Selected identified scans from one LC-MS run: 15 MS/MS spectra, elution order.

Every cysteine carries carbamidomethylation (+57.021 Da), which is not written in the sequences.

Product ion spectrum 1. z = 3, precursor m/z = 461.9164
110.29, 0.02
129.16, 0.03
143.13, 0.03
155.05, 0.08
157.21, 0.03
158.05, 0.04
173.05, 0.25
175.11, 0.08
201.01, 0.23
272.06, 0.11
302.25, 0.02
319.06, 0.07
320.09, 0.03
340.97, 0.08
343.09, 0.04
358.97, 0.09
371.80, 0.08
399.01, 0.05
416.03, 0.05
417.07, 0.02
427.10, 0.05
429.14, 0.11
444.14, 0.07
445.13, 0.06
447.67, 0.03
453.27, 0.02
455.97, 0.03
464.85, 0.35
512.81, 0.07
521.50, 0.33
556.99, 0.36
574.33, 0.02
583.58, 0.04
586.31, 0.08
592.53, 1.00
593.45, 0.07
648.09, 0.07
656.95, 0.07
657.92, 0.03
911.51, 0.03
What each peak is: 158.05 y1-NH3, 173.05 a2 or y3²⁺, 175.11 y1, 201.01 b2, 272.06 b3, 343.09 b4, 371.80 y7²⁺ or y11³⁺, 464.85 y9²⁺, 521.50 y10²⁺, 556.99 y11²⁺, 586.31 y6, 592.53 y12²⁺, 656.95 y13²⁺
Hits:
  AEAALGERPSGAVR (confident)
Theoretical neutral mass: 1382.7266 Da
Error: +0.5 ppm
Matched intensity: 70%
Bond coverage: 7 of 13
Protein: Uncharacterized protein (TK0001_2953, A0A2N9AQB6)

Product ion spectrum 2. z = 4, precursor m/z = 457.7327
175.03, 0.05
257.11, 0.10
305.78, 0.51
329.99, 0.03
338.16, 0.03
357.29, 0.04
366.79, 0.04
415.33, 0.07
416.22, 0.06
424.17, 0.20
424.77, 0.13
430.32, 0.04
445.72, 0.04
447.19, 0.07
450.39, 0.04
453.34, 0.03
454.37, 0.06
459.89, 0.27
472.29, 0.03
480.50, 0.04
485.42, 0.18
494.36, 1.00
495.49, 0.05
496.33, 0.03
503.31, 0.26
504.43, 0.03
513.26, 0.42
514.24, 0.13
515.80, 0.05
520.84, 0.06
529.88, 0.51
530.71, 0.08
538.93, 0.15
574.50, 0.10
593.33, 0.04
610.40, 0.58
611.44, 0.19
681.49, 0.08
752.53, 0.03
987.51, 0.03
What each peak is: 175.03 y1, 257.11 y4²⁺, 305.78 y5²⁺, 366.79 b7²⁺, 424.17 b8²⁺, 447.19 b4, 459.89 b9²⁺, 494.36 b10-H2O²⁺, 503.31 b10²⁺, 513.26 y4, 514.24 y4 13C, 538.93 b11²⁺, 574.50 b12²⁺, 593.33 y5-NH3, 610.40 y5, 611.44 y5 13C, 681.49 y6, 752.53 y7
Hits:
  HTHAPSTDASAAAPPLQR (confident)
Theoretical neutral mass: 1826.9024 Da
Error: -0.4 ppm
Matched intensity: 72%
Bond coverage: 10 of 17

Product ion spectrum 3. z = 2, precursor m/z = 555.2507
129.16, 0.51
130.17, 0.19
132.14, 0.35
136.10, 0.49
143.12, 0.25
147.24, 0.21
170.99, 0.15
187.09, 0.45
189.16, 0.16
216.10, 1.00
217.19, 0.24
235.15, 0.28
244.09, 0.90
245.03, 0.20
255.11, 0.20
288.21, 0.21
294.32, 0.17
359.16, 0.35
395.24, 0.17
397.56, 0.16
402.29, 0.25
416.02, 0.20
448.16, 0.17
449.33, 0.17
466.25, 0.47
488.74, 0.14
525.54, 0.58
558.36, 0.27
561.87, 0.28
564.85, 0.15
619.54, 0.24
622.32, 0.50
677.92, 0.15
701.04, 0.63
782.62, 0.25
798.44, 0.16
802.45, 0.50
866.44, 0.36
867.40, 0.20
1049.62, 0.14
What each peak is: 129.16 y1-H2O, 147.24 y1, 216.10 a2, 244.09 b2, 294.32 y2, 359.16 b3, 395.24 y3, 448.16 y4-H2O, 466.25 y4, 622.32 y6, 798.44 b8-H2O, 866.44 y8, 867.40 y8 13C
Hits:
  GWDEGVATM[+15.9949]K (confident)
Theoretical neutral mass: 1108.4859 Da
Error: +0.8 ppm
Matched intensity: 41%
Bond coverage: 7 of 9
Protein: Peptidyl-prolyl cis-trans isomerase (Mchl_5109, B7KU82)

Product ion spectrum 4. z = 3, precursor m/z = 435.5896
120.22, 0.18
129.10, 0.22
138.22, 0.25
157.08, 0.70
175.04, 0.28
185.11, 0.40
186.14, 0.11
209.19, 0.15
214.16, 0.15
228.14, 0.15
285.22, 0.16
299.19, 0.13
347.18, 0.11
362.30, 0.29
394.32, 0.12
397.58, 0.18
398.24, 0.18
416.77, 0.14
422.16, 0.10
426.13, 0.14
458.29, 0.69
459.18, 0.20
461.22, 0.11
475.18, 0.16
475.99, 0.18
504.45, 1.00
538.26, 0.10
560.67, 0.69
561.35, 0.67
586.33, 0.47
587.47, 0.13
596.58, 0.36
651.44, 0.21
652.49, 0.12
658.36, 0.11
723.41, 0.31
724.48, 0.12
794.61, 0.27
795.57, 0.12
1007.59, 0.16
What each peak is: 157.08 y1-H2O or a2, 175.04 y1, 185.11 b2, 362.30 y5²⁺, 394.32 b5-H2O, 458.29 y3, 459.18 y3 13C, 475.99 y8²⁺, 504.45 y9²⁺, 560.67 y10²⁺, 586.33 y4, 587.47 y4 13C, 596.58 y11²⁺, 723.41 y5, 724.48 y5 13C, 1007.59 y9
Hits:
  LALGGVAHKPWR (confident)
Theoretical neutral mass: 1303.7513 Da
Error: -3.3 ppm
Matched intensity: 59%
Bond coverage: 8 of 11

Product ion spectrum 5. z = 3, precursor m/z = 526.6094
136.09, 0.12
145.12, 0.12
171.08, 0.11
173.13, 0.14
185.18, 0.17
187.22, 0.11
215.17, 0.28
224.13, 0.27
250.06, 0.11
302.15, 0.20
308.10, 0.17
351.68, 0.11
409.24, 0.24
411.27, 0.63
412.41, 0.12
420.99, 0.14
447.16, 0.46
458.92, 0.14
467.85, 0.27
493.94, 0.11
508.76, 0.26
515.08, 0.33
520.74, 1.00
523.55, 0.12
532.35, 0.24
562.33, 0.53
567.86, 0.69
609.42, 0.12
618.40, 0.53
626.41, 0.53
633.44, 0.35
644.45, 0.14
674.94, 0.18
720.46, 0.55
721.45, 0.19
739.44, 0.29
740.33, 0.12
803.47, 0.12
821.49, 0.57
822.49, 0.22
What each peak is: 411.27 y8²⁺, 420.99 b8-H2O²⁺, 447.16 y4, 458.92 y9-H2O²⁺, 467.85 y9²⁺, 508.76 b10²⁺, 520.74 parent-H2O³⁺, 532.35 y10²⁺, 562.33 y5, 567.86 y11²⁺, 609.42 y12-H2O²⁺, 618.40 y12²⁺, 626.41 b6-H2O, 633.44 y6, 644.45 b6, 674.94 y13²⁺, 720.46 y7, 721.45 y7 13C, 739.44 b7-H2O, 740.33 b7-H2O 13C, 803.47 y8-H2O, 821.49 y8, 822.49 y8 13C
Hits:
  QTLTAEITSADGSKR (confident)
Theoretical neutral mass: 1576.8057 Da
Error: +0.4 ppm
Matched intensity: 74%
Bond coverage: 10 of 14

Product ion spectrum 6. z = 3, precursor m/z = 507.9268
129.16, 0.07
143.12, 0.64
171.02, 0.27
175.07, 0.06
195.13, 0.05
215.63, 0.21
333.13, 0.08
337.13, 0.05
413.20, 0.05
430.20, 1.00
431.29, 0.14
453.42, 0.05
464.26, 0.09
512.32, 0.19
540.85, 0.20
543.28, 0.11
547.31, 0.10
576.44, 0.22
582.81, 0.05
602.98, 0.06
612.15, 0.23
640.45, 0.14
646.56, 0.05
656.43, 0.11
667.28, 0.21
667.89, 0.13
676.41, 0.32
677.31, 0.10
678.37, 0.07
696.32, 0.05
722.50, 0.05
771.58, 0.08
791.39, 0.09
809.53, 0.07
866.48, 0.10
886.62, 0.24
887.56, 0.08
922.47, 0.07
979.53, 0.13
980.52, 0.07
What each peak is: 143.12 a2, 171.02 b2, 175.07 y1, 215.63 y4²⁺, 333.13 y3, 413.20 y4-NH3, 430.20 y4, 431.29 y4 13C, 512.32 y9²⁺, 540.85 y10²⁺, 543.28 y5, 576.44 y11²⁺, 602.98 y12-H2O²⁺, 612.15 y12²⁺, 656.43 y6, 676.41 y13²⁺, 771.58 y7, 866.48 b9, 886.62 y8, 887.56 y8 13C, 979.53 b10, 980.52 b10 13C
Hits:
  AVEAAGHDDLLPGTR (confident)
Theoretical neutral mass: 1520.7583 Da
Error: +0.2 ppm
Matched intensity: 75%
Bond coverage: 12 of 14

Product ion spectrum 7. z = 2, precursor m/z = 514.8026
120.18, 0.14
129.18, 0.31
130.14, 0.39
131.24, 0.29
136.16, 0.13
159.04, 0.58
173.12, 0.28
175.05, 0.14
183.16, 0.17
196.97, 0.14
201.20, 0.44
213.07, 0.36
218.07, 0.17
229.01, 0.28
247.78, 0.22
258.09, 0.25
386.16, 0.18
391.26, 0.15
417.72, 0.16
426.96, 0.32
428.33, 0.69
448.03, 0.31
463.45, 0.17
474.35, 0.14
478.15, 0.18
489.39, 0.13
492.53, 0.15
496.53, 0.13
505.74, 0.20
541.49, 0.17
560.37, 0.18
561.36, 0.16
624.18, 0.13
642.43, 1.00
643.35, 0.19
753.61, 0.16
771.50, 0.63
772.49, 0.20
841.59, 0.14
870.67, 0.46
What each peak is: 129.18 y1-H2O, 159.04 b2, 218.07 y2, 258.09 b3, 428.33 y4, 505.74 parent-H2O²⁺, 541.49 y5, 642.43 y6, 643.35 y6 13C, 771.50 y7, 772.49 y7 13C, 870.67 y8
Hits:
  SAVETLPLAK (confident)
Theoretical neutral mass: 1027.5914 Da
Error: -0.7 ppm
Matched intensity: 46%
Bond coverage: 6 of 9

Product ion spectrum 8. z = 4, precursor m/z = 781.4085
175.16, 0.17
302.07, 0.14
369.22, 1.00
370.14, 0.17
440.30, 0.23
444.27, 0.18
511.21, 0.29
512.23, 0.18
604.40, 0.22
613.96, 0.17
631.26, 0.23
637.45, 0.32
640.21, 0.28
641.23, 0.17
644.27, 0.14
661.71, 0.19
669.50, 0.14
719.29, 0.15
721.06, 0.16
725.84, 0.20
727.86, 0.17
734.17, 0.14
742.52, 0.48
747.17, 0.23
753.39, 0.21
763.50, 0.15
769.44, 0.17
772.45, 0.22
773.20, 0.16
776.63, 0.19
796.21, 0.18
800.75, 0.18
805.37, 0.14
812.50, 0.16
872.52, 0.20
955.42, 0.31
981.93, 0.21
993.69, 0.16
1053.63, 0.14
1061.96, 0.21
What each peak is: 175.16 y1, 369.22 y3, 370.14 y3 13C, 440.30 y4, 511.21 y5, 640.21 y6, 669.50 b13²⁺, 742.52 b7, 769.44 b15²⁺, 805.37 b16²⁺, 812.50 y8, 955.42 b19²⁺, 1061.96 b21²⁺
Hits:
  LTVQTAQGQKGPQVTAVNSVDTSTAEAAPPR (fairly confident)
Theoretical neutral mass: 3121.6004 Da
Error: +1.4 ppm
Matched intensity: 43%
Bond coverage: 12 of 30

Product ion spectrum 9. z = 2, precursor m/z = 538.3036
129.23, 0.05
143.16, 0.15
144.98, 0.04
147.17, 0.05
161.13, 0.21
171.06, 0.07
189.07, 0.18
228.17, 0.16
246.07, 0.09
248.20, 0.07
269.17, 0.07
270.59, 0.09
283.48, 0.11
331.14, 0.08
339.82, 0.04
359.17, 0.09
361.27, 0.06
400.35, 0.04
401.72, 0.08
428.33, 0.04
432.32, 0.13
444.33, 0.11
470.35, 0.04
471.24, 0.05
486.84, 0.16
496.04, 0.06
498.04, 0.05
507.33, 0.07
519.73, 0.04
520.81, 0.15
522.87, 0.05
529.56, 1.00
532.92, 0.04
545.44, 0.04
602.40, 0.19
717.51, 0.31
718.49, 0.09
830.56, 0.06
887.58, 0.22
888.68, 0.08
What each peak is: 129.23 y1-H2O, 147.17 y1, 161.13 a2, 171.06 b2-H2O, 189.07 b2, 228.17 b3-H2O, 246.07 b3, 248.20 y2, 331.14 a4, 359.17 b4, 361.27 y3, 432.32 y4, 444.33 y9²⁺, 529.56 parent-H2O²⁺, 545.44 y5, 602.40 y6, 717.51 y7, 718.49 y7 13C, 830.56 y8, 887.58 y9, 888.68 y9 13C
Hits:
  TSGIDGIALTK (confident)
Theoretical neutral mass: 1074.5921 Da
Error: +0.5 ppm
Matched intensity: 71%
Bond coverage: 9 of 10
Protein: Adenylosuccinate synthetase (purA, B7L289)

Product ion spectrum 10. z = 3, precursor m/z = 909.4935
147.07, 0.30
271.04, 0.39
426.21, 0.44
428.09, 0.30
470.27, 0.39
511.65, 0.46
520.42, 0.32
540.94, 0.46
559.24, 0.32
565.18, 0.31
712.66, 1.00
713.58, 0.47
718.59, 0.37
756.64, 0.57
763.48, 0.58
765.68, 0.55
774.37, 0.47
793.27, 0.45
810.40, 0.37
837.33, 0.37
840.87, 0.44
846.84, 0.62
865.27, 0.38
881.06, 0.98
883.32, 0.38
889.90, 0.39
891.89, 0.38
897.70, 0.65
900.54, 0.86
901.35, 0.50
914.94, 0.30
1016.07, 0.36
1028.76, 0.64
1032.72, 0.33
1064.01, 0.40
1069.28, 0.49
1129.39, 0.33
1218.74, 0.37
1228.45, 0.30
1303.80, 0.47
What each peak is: 147.07 y1, 559.24 b11²⁺, 712.66 y14²⁺, 840.87 y17²⁺, 897.70 y18²⁺, 914.94 y9, 1028.76 b20²⁺, 1064.01 b21²⁺, 1303.80 b13
Hits:
  AGSFEVDKVIAVSPGLEIKDAPEGAVK (fairly confident)
Theoretical neutral mass: 2725.4538 Da
Error: +1.8 ppm
Matched intensity: 25%
Bond coverage: 8 of 26

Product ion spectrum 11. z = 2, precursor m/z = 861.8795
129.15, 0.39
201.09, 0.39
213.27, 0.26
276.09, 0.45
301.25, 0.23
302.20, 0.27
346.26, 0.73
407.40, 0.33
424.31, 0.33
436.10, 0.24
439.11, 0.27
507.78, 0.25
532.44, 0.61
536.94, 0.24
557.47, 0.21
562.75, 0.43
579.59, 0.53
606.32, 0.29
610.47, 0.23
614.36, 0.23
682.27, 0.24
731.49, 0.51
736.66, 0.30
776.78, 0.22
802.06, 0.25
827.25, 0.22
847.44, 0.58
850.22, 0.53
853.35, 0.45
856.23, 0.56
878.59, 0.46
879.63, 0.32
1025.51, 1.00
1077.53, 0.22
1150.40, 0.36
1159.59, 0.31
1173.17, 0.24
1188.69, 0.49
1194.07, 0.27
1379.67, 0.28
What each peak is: 346.26 y3, 407.40 b3, 532.44 y4, 731.49 y6, 853.35 parent-H2O²⁺, 878.59 y7, 879.63 y7 13C, 1025.51 y8, 1188.69 y9
Hits:
  VCM[+15.9949]QYFFQAWGNR (confident)
Theoretical neutral mass: 1721.7443 Da
Error: +0.1 ppm
Matched intensity: 33%
Bond coverage: 7 of 12

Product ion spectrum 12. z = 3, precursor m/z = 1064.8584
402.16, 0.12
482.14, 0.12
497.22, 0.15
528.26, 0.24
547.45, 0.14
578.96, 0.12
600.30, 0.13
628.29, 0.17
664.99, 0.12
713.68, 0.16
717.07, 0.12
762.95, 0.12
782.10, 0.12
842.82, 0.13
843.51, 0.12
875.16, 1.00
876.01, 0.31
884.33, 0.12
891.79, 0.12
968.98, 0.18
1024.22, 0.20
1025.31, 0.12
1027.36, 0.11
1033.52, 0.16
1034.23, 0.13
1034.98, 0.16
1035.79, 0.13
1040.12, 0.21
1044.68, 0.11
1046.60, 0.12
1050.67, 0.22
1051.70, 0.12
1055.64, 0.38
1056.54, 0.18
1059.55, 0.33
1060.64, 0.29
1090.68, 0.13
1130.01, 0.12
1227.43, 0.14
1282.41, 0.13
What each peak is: 497.22 b5-H2O, 528.26 y8²⁺, 600.30 a6, 628.29 b6, 843.51 y6, 875.16 y15²⁺, 884.33 b17²⁺, 1027.36 y28³⁺, 1033.52 y18²⁺, 1055.64 y8, 1056.54 y8 13C
Hits:
  LGDNDILSGEISETPPEGSLLPDTYKFER (fairly confident)
Theoretical neutral mass: 3191.5510 Da
Error: +0.7 ppm
Matched intensity: 38%
Bond coverage: 7 of 28

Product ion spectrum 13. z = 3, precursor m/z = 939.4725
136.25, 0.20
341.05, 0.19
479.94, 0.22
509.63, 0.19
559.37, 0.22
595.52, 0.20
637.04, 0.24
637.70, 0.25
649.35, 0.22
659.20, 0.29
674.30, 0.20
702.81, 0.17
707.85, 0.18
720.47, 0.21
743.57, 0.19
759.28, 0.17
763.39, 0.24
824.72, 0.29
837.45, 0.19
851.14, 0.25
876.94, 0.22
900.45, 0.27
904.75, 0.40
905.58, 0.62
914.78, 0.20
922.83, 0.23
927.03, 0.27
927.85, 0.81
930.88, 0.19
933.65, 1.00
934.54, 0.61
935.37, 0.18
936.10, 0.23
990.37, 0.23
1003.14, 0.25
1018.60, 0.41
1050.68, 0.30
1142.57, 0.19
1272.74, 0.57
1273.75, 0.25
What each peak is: 136.25 immonium Y, 559.37 b9²⁺, 637.04 y13²⁺, 649.35 y6, 720.47 y7, 900.45 y19²⁺, 905.58 b7, 933.65 parent-H2O³⁺, 934.54 y9, 935.37 y9 13C, 1018.60 b8, 1272.74 y13, 1273.75 y13 13C
Hits:
  FHEQEAYIVAEAGVPGAITIATNMAGR (fairly confident)
Theoretical neutral mass: 2815.3963 Da
Error: -0.2 ppm
Matched intensity: 43%
Bond coverage: 7 of 26
Protein: Protein translocase subunit SecA (secA, B7KUB4)

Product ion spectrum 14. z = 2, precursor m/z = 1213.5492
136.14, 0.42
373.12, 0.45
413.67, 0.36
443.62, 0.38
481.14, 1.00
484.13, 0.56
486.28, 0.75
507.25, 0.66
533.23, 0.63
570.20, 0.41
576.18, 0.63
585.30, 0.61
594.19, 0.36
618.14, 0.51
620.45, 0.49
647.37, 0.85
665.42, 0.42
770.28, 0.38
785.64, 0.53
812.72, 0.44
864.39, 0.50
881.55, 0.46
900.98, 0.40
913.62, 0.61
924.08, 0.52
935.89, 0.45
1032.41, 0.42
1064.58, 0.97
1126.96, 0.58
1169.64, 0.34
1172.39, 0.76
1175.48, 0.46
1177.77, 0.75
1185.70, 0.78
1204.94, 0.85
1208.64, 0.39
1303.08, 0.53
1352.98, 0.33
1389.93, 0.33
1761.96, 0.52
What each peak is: 136.14 immonium Y, 481.14 b4, 594.19 b5, 647.37 b6-H2O, 665.42 b6, 864.39 y8, 881.55 y16²⁺, 1064.58 y10, 1177.77 y11, 1204.94 parent-H2O²⁺, 1389.93 y13, 1761.96 y16
Hits:
  SYDDLAPCDLVIEAATEDEATK (fairly confident)
Theoretical neutral mass: 2425.0843 Da
Error: -0.2 ppm
Matched intensity: 34%
Bond coverage: 7 of 21

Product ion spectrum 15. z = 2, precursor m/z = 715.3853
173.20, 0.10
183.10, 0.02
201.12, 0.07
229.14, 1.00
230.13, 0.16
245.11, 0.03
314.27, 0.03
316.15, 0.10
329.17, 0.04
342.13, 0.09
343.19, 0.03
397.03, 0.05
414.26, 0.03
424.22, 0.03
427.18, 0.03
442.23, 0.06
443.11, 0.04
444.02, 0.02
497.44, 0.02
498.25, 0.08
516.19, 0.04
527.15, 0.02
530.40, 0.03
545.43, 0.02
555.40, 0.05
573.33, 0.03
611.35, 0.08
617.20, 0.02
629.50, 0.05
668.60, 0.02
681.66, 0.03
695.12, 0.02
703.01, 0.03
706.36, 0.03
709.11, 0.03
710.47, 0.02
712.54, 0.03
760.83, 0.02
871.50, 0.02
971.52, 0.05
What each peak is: 173.20 a2, 183.10 b2-H2O, 201.12 b2, 229.14 y2, 316.15 b3, 342.13 y3, 427.18 b4-H2O, 498.25 b5-H2O, 516.19 b5, 611.35 b6-H2O, 706.36 parent-H2O²⁺, 971.52 b10-H2O
Hits:
  SIDEALMGATVLPL (confident)
Theoretical neutral mass: 1428.7534 Da
Error: +1.8 ppm
Matched intensity: 63%
Bond coverage: 5 of 13

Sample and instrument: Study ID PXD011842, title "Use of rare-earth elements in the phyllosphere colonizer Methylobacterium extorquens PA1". The sample derives from Methylorubrum extorquens PA1. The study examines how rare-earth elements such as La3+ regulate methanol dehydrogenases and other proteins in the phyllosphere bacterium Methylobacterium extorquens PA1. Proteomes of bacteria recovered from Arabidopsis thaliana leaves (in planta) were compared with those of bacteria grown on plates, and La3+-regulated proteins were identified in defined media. Sample details: strain: PA1; material: bacterial cells; setting: in planta (Arabidopsis thaliana phyllosphere). Enzyme used for proteolysis: trypsin. Acquired on Orbitrap Fusion with HCD. Expect fragment mass errors of up to 0.5 m/z.